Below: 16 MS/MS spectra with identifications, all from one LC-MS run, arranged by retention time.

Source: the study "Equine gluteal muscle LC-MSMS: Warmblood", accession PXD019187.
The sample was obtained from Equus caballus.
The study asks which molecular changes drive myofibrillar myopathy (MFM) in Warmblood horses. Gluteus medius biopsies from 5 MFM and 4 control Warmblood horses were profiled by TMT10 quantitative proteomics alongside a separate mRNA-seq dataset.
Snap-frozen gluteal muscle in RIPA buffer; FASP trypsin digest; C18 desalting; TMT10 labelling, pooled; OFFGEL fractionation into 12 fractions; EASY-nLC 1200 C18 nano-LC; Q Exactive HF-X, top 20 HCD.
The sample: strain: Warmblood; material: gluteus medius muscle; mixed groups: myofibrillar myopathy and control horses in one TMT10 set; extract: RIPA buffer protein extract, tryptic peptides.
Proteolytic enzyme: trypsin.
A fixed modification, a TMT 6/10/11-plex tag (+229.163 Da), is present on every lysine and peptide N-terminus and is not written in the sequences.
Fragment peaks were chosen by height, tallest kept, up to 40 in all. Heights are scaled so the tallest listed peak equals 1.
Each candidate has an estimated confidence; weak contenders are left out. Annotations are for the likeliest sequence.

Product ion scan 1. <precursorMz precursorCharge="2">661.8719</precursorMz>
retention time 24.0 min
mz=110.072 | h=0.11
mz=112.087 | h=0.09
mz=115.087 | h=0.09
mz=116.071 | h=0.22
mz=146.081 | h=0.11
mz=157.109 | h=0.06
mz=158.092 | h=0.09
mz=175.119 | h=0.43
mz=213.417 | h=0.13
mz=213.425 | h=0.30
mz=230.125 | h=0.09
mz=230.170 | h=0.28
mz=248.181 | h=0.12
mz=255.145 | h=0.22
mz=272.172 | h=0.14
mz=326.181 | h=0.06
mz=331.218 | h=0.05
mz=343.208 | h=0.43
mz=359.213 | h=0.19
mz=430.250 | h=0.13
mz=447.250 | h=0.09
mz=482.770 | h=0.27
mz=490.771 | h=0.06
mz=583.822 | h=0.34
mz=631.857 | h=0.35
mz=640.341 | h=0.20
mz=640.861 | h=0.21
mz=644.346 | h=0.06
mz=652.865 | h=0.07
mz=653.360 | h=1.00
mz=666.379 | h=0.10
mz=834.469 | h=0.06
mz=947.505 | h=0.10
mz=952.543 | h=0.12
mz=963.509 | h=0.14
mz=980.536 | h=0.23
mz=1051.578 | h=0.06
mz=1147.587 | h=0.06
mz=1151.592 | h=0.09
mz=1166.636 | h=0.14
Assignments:
  175.119 y1
  272.172 y2
  343.208 y3
  640.341 y6
  447.250 y8²⁺
  482.770 y9²⁺
  359.213 b1
  430.250 b2
  980.536 b7
  490.771 b7²⁺
  1051.578 b8
  157.109 y1-H2O
  158.092 y1-NH3
  255.145 y2-NH3
  326.181 y3-NH3
  947.505 y9-NH3
  666.379 b4-NH3
  834.469 b6-NH3
  963.509 b7-NH3
  331.218 a1
  952.543 a7
  652.865 precursor-H2O²⁺
  653.360 precursor-NH3²⁺
  112.087 Imm-R-NH3
  230.170 intact tag
Interpretation: EAPRPAEAPR - 0.99

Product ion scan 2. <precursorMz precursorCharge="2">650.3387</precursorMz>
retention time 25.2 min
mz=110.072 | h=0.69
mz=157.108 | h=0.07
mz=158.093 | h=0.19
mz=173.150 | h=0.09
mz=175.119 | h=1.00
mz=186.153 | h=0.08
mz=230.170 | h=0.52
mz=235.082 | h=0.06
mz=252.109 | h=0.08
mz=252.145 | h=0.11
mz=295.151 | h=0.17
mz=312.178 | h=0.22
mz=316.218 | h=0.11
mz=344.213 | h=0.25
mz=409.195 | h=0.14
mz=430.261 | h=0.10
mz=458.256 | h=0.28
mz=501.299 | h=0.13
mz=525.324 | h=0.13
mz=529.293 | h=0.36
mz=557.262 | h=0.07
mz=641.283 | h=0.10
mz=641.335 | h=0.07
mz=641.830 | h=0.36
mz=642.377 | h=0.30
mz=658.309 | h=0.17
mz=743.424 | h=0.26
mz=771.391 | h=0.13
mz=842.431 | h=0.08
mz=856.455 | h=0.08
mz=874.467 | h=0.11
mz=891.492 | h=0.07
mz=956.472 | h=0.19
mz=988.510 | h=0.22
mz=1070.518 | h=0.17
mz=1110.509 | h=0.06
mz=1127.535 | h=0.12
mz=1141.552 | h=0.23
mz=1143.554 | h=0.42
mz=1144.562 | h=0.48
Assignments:
  175.119 y1
  312.178 y2
  557.262 y4
  658.309 y5
  771.391 y6
  842.431 y7
  956.472 y8
  344.213 b1
  458.256 b2
  529.293 b3
  642.377 b4
  743.424 b5
  874.467 b6
  988.510 b7
  157.108 y1-H2O
  158.093 y1-NH3
  295.151 y2-NH3
  409.195 y3-NH3
  641.283 y5-NH3
  856.455 b6-H2O
  316.218 a1
  430.261 a2
  501.299 a3
  641.335 precursor-H2O²⁺
  641.830 precursor-NH3²⁺
  252.109 internal-NH
  110.072 Imm-H
  230.170 intact tag
Interpretation: NNAITMNHR - 0.99

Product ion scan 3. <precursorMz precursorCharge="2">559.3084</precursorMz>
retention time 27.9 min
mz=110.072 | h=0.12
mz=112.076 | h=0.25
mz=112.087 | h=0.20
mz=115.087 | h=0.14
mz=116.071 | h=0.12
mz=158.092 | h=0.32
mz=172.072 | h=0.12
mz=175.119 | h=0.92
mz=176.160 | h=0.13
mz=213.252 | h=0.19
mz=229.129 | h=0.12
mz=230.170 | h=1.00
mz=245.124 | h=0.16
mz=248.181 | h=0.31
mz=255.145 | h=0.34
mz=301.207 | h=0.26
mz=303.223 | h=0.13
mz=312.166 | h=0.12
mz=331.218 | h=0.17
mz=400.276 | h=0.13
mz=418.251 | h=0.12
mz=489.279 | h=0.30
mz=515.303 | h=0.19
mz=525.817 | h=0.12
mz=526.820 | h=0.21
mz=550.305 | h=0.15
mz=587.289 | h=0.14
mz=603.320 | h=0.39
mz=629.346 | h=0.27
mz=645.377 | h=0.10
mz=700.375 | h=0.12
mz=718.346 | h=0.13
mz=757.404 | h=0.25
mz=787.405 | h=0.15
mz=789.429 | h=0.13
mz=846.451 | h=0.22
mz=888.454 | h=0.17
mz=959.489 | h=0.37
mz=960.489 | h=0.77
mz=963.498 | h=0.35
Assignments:
  175.119 y1
  587.289 y7
  700.375 y8
  787.405 y9
  331.218 b1
  418.251 b2
  645.377 b5
  789.429 b7
  846.451 b8
  158.092 y1-NH3
  255.145 y2-NH3
  312.166 y3-NH3
  303.223 a1
  550.305 precursor-H2O²⁺
  112.087 Imm-R-NH3
  230.170 intact tag
Interpretation: TSLGGSGGPR - 0.99

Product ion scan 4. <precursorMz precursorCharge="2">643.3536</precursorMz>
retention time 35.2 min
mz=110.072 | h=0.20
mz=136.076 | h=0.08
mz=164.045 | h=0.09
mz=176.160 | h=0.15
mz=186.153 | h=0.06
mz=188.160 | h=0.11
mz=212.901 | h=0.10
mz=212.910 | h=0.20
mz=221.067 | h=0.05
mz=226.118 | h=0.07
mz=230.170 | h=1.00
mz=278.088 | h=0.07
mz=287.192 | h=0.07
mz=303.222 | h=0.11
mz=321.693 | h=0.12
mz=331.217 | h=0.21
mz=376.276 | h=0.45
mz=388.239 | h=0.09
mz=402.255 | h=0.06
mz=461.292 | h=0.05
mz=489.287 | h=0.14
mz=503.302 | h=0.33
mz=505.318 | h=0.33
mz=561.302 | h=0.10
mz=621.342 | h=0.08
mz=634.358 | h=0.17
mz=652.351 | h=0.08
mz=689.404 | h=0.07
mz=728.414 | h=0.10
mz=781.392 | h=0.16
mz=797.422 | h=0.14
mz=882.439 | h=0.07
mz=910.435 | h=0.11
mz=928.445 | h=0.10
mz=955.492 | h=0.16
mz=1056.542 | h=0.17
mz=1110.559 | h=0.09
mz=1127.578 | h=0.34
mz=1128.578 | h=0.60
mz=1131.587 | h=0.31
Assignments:
  376.276 y1
  505.318 y2
  634.358 y3
  797.422 y4
  955.492 y6
  331.217 b1
  388.239 b2
  489.287 b3
  652.351 b4
  781.392 b5
  910.435 b6
  303.222 a1
  461.292 a3
  882.439 a6
  136.076 Imm-Y
  230.170 intact tag
Interpretation: TGTYEEK - 0.99

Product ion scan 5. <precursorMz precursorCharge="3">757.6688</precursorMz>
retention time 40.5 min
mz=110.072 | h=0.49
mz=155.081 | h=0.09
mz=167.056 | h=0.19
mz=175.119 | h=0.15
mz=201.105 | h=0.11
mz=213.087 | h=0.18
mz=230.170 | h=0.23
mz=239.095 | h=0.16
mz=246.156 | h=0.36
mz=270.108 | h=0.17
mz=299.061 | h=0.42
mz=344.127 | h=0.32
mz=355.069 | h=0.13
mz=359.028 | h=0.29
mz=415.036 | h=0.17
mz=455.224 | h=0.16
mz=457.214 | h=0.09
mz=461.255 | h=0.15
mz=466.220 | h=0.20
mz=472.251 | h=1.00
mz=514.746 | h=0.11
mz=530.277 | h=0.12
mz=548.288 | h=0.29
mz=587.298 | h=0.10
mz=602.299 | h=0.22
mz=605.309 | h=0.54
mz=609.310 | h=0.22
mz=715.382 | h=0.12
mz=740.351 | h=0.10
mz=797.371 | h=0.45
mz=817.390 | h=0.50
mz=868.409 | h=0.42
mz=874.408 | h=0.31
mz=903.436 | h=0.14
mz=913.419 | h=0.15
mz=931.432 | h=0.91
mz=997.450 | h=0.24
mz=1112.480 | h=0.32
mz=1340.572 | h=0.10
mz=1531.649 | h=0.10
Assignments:
  175.119 y1
  246.156 y2
  472.251 y4
  609.310 y5
  740.351 y6
  797.371 y7
  868.409 y8
  997.450 y9
  1112.480 y10
  1340.572 y12
  461.255 b3
  548.288 b4
  605.309 b5
  817.390 b7
  874.408 b8
  931.432 b9
  1531.649 b15
  455.224 y4-NH3
  530.277 b4-H2O
  587.298 b5-H2O
  913.419 b9-H2O
  903.436 a9
  155.081 internal-GP
  213.087 internal-PD
  270.108 internal-GPD
  344.127 internal-PMD
  110.072 Imm-H
  230.170 intact tag
Interpretation: SGSSGPDGGPMDEAGMHPEAR - 0.99

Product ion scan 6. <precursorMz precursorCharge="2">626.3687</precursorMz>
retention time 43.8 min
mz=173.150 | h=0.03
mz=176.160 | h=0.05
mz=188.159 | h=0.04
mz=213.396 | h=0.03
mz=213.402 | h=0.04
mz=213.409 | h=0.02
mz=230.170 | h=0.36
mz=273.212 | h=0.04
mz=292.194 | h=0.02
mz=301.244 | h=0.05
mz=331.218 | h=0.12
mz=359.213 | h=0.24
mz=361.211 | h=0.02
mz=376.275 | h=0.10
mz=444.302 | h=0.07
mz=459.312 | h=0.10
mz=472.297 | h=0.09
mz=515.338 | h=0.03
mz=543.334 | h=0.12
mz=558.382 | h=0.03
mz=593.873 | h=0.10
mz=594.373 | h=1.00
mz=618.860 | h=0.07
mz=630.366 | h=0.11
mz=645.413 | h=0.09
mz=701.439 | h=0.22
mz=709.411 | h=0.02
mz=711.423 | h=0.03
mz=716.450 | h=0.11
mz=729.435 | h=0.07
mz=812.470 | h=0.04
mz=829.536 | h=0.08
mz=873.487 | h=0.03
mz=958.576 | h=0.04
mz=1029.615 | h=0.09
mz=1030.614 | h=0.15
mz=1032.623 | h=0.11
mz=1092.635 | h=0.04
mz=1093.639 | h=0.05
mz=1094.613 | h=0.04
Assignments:
  376.275 y1
  709.411 y4
  359.213 b1
  472.297 b2
  543.334 b3
  630.366 b4
  729.435 b5
  459.312 y2-CH4SO
  558.382 y3-CH4SO
  645.413 y4-CH4SO
  716.450 y5-CH4SO
  829.536 y6-CH4SO
  711.423 b5-H2O
  812.470 b6-CH4SO
  331.218 a1
  444.302 a2
  515.338 a3
  701.439 a5
  594.373 precursor-CH4SO²⁺
  230.170 intact tag
Interpretation: EIASVM(+15.99)K - 0.99

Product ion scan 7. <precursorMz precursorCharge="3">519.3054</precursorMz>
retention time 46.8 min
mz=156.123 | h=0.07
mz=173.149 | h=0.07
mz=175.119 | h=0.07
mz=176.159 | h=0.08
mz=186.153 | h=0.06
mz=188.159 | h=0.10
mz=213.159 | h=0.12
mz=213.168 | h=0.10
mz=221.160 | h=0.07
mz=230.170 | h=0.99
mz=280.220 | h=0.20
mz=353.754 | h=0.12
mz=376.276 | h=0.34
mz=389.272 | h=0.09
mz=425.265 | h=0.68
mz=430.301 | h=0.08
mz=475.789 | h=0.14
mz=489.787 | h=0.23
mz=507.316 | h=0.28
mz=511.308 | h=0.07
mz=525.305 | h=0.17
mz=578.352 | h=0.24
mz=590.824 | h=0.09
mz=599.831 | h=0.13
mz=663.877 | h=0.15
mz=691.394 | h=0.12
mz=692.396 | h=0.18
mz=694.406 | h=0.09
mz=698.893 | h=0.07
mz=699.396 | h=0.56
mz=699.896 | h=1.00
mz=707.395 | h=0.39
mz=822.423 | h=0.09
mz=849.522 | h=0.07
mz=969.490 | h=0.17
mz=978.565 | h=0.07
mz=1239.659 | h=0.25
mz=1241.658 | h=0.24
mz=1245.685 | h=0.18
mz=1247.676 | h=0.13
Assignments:
  376.276 y1
  507.316 y2
  578.352 y3
  707.395 y4
  822.423 y5
  969.490 y6
  849.522 b3
  425.265 b3²⁺
  978.565 b4
  489.787 b4²⁺
  525.305 b5²⁺
  590.824 b6²⁺
  230.170 intact tag
Interpretation: KFDEAMK - 0.99

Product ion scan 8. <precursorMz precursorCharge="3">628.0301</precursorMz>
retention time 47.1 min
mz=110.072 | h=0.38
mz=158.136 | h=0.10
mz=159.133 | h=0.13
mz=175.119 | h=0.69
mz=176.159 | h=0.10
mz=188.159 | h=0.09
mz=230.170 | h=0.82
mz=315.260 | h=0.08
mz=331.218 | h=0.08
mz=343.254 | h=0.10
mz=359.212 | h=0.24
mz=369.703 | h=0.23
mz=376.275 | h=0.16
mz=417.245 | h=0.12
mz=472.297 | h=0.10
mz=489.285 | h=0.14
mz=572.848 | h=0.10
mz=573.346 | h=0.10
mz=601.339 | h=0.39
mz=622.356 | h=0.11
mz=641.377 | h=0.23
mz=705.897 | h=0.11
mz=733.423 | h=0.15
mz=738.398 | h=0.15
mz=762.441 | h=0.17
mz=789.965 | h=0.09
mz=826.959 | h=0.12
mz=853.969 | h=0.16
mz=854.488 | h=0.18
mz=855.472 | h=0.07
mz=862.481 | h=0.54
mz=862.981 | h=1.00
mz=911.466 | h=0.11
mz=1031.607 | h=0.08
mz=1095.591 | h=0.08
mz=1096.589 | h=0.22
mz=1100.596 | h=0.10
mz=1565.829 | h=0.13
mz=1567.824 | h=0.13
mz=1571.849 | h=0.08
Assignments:
  175.119 y1
  417.245 y3
  1031.607 y6
  572.848 y7²⁺
  641.377 y8²⁺
  705.897 y9²⁺
  762.441 y10²⁺
  359.212 b1
  472.297 b2
  601.339 b3
  738.398 b4
  369.703 b4²⁺
  733.423 b8²⁺
  789.965 b9²⁺
  854.488 b10²⁺
  331.218 a1
  573.346 a3
  622.356 precursor-NH3³⁺
  110.072 Imm-H
  230.170 intact tag
Interpretation: EIEHLQKEIER - 0.99

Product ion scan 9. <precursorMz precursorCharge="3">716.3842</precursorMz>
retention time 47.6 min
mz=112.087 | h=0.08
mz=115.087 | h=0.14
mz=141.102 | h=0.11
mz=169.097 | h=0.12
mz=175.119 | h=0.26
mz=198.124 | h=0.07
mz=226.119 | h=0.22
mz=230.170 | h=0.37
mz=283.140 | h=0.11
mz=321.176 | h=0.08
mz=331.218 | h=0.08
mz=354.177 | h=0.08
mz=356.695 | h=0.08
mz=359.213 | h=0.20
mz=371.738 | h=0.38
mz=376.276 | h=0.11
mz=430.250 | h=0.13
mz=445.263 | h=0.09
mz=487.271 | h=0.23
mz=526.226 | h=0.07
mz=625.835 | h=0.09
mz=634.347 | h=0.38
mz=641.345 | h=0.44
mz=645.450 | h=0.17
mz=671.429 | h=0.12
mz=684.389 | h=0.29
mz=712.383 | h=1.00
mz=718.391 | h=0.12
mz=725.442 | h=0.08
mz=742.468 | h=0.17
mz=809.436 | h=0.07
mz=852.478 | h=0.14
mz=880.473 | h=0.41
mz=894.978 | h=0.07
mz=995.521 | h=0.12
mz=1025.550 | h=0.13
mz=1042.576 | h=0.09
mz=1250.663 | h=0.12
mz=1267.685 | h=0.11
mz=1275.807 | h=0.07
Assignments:
  175.119 y1
  331.218 y2
  445.263 y4
  671.429 y6
  742.468 y7
  371.738 y7²⁺
  1042.576 y11
  1267.685 y13
  634.347 y13²⁺
  718.391 y15²⁺
  894.978 y20²⁺
  359.213 b1
  430.250 b2
  487.271 b3
  641.345 b5
  712.383 b6
  809.436 b7
  880.473 b8
  725.442 y7-NH3
  1025.550 y11-NH3
  1250.663 y13-NH3
  625.835 y13-NH3²⁺
  684.389 a6
  852.478 a8
  141.102 internal-AP-CO
  169.097 internal-AP
  198.124 internal-PQ-CO
  226.119 internal-PQ
  283.140 internal-PQG
  354.177 internal-APQG
  526.226 internal-PQGAGD
  112.087 Imm-R-NH3
  230.170 intact tag
Interpretation: EAGPGAPAPQGAGDALLGGRR - 0.99

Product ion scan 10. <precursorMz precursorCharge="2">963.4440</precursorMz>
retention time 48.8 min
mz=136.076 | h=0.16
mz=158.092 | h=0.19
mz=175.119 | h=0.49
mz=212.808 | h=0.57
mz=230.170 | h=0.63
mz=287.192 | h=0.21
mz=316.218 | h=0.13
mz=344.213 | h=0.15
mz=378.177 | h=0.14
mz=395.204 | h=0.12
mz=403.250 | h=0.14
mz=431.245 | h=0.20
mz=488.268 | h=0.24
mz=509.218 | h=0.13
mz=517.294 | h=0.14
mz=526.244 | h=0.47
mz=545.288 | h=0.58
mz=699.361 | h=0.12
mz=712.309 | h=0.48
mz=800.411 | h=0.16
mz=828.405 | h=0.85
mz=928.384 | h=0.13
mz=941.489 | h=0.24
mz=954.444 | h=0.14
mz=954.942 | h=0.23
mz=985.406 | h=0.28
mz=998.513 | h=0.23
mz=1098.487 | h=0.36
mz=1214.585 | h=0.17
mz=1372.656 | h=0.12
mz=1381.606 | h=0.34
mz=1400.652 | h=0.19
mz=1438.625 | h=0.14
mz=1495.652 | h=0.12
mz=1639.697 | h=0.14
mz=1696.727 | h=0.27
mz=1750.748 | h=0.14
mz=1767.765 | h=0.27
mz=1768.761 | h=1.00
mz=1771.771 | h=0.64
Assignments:
  175.119 y1
  395.204 y3
  526.244 y4
  712.309 y6
  928.384 y8
  985.406 y9
  1098.487 y10
  1381.606 y13
  1438.625 y14
  1495.652 y15
  1639.697 y17
  287.192 b1
  344.213 b2
  431.245 b3
  488.268 b4
  545.288 b5
  699.361 b7
  828.405 b8
  941.489 b9
  998.513 b10
  1214.585 b12
  1400.652 b14
  158.092 y1-NH3
  378.177 y3-NH3
  509.218 y4-NH3
  316.218 a2
  403.250 a3
  517.294 a5
  800.411 a8
  1372.656 a14
  954.444 precursor-H2O²⁺
  954.942 precursor-NH3²⁺
  136.076 Imm-Y
  230.170 intact tag
Interpretation: GGSGGPGEIGSEGEMGYR - 0.99

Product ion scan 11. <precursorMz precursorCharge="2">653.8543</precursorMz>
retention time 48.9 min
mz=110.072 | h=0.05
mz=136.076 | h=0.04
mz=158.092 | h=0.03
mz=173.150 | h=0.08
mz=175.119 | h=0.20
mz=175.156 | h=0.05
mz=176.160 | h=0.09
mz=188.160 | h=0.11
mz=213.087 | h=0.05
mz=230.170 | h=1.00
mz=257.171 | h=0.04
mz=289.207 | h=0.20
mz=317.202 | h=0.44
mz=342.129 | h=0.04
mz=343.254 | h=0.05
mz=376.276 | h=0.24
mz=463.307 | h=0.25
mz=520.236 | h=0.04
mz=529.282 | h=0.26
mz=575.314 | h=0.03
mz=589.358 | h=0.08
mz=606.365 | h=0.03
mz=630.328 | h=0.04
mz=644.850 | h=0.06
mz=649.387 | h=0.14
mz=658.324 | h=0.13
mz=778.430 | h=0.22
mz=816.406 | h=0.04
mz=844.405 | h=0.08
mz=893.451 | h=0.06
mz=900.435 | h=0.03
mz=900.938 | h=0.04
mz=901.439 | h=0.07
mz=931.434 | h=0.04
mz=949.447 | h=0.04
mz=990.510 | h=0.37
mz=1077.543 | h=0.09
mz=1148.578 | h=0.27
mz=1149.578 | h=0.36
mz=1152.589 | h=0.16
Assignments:
  376.276 y1
  463.307 y2
  649.387 y3
  778.430 y4
  893.451 y5
  990.510 y6
  317.202 b1
  529.282 b3
  658.324 b4
  844.405 b5
  931.434 b6
  289.207 a1
  630.328 a4
  816.406 a5
  644.850 precursor-H2O²⁺
  213.087 internal-PD
  342.129 internal-PDE
  230.170 intact tag
Interpretation: SPDEWSK - 0.99

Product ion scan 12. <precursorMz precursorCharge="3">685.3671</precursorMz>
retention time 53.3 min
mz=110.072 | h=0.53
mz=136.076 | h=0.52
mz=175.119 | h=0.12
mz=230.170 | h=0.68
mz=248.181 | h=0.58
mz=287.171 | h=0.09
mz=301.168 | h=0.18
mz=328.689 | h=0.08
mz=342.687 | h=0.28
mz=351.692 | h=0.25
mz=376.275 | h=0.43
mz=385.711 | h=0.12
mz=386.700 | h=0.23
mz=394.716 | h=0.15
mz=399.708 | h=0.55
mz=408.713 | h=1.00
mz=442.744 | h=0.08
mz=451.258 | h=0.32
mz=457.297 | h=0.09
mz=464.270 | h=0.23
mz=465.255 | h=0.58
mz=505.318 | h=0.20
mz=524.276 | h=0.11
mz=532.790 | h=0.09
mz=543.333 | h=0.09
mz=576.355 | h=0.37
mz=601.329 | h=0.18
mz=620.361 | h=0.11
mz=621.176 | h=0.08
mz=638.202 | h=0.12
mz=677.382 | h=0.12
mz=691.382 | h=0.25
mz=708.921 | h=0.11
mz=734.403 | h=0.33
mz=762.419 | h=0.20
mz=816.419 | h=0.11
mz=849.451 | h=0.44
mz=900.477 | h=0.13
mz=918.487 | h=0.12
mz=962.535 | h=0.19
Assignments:
  376.275 y1
  505.318 y2
  576.355 y3
  691.382 y4
  762.419 y5
  849.451 y6
  962.535 y7
  464.270 b2
  601.329 b3
  301.168 b3²⁺
  351.692 b4²⁺
  816.419 b5
  408.713 b5²⁺
  465.255 b6²⁺
  342.687 b4-H2O²⁺
  399.708 b5-H2O²⁺
  110.072 Imm-H
  136.076 Imm-Y
  230.170 intact tag
Interpretation: AYHTNLYLSADAEK - 0.99

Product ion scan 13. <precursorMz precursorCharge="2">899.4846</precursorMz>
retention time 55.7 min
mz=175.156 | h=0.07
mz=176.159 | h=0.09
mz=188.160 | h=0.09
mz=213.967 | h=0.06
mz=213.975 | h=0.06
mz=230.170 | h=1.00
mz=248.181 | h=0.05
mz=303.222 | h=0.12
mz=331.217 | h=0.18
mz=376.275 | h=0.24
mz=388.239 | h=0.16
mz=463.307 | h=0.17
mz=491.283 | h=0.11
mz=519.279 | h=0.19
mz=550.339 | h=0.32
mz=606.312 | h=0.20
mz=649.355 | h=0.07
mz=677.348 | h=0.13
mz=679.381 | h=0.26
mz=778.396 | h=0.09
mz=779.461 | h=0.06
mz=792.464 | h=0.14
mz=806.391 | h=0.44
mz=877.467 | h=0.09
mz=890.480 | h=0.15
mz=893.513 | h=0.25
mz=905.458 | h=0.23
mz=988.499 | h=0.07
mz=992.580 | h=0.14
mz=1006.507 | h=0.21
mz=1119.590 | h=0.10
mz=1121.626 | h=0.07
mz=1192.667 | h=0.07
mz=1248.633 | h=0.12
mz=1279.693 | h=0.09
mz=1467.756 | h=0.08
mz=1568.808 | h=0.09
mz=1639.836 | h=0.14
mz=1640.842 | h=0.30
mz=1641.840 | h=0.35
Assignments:
  376.275 y1
  463.307 y2
  550.339 y3
  679.381 y4
  792.464 y5
  893.513 y6
  992.580 y7
  1121.626 y8
  1192.667 y9
  1279.693 y10
  1467.756 y12
  331.217 b1
  388.239 b2
  519.279 b3
  606.312 b4
  677.348 b5
  806.391 b6
  905.458 b7
  1006.507 b8
  1119.590 b9
  1248.633 b10
  988.499 b8-H2O
  303.222 a1
  491.283 a3
  649.355 a5
  778.396 a6
  877.467 a7
  890.480 precursor-H2O²⁺
  230.170 intact tag
Interpretation: TGMSAEVTIESSK - 0.99

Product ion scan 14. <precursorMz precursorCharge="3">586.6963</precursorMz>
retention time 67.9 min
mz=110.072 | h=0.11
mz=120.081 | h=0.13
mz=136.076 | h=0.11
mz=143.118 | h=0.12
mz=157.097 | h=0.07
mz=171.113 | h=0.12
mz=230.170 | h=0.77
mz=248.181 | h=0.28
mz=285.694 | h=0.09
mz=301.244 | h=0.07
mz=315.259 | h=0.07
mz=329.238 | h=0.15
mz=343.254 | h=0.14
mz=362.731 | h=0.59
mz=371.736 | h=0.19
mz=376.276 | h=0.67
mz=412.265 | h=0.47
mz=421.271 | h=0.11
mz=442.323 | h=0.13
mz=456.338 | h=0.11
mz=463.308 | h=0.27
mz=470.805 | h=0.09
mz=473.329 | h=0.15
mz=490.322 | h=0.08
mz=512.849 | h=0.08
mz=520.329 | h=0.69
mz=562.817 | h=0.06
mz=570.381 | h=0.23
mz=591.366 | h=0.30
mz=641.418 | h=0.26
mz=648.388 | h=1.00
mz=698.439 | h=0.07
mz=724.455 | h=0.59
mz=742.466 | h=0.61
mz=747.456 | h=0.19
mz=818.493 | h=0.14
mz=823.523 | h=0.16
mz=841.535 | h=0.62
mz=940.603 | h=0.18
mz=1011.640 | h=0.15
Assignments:
  376.276 y1
  463.308 y2
  520.329 y3
  591.366 y4
  648.388 y5
  747.456 y6
  818.493 y7
  329.238 b1
  442.323 b2
  570.381 b3
  641.418 b4
  742.466 b5
  841.535 b6
  940.603 b7
  1011.640 b8
  724.455 b5-H2O
  823.523 b6-H2O
  301.244 a1
  143.118 internal-VA-CO
  157.097 internal-VG
  171.113 internal-VA
  230.170 intact tag
Interpretation: VLQATVVAVGAGSK - 0.99

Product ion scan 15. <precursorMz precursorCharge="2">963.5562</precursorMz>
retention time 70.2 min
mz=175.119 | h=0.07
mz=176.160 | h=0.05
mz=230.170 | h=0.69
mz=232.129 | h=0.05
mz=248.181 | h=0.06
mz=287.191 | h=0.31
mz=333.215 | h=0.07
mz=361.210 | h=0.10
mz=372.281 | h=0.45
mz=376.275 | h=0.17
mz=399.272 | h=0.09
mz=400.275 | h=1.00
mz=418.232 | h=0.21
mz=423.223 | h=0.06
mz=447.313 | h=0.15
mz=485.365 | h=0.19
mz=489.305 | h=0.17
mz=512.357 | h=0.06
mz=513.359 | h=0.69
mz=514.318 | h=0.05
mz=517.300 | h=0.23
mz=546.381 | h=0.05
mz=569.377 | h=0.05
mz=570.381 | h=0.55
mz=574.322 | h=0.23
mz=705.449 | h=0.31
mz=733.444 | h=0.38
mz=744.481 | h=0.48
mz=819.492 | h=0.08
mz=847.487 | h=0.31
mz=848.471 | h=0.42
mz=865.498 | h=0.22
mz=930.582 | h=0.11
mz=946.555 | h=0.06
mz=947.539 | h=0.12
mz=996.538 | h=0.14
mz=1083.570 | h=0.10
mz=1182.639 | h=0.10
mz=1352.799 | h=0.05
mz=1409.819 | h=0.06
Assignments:
  376.275 y1
  447.313 y2
  546.381 y3
  744.481 y5
  930.582 y7
  1352.799 y11
  1409.819 y12
  361.210 b1
  418.232 b2
  517.300 b3
  574.322 b4
  996.538 b8
  1083.570 b9
  1182.639 b10
  333.215 a1
  489.305 a3
  423.223 internal-PPLD
  230.170 intact tag
Interpretation: MGVGPPLDSVPTVAK - 0.99

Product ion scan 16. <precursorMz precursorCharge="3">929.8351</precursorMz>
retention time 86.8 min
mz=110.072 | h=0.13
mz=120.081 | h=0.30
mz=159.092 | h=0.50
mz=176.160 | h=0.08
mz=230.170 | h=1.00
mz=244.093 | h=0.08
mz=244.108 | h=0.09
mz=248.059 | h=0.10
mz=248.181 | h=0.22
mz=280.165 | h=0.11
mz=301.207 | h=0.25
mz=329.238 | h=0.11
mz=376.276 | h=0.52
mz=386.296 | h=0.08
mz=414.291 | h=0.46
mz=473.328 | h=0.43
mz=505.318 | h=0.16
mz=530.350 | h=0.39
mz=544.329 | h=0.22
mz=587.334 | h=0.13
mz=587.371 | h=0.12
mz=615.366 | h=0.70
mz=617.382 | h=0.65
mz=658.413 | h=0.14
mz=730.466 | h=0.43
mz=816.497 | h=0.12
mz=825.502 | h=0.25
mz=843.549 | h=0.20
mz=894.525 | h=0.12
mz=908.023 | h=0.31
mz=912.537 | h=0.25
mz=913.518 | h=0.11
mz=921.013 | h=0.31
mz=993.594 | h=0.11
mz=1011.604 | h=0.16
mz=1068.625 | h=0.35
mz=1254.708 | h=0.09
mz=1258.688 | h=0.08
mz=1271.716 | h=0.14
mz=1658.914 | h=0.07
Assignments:
  376.276 y1
  473.328 y2
  530.350 y3
  617.382 y4
  730.466 y5
  843.549 y6
  1258.688 y10
  329.238 b1
  544.329 b4
  615.366 b5
  825.502 b7
  912.537 b8
  1011.604 b9
  1068.625 b10
  1254.708 b11
  894.525 b8-H2O
  993.594 b9-H2O
  587.371 a5
  244.093 internal-QD
  244.108 internal-GW
  120.081 Imm-F
  159.092 Imm-W
  230.170 intact tag
Interpretation: VAGSAPISVGWFQDGNEIISGPK - 0.99